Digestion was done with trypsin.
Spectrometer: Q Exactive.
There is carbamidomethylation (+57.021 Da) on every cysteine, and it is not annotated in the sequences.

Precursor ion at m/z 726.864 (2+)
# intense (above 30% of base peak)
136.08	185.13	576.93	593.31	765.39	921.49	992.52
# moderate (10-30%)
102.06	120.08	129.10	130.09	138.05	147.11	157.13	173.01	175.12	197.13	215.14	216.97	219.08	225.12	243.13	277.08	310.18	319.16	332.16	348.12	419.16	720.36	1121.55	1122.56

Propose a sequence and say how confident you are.
IAM[Oxidation]EAGVTAPWYK
Probability: 99%

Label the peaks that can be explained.
y4	593.31
y8	921.49
y6	765.39
imm(Y)	136.08
y9	992.52
b2	185.13
b3	332.16
int M[Oxidation]E	277.08
y1-H2O	129.10
y1	147.11
int AM[Oxidation]E	348.12
a2	157.13
int AM[Oxidation]EA	419.16
int AM[Oxidation]	219.08
y2	310.18
imm(E)	102.06
y1-NH3	130.09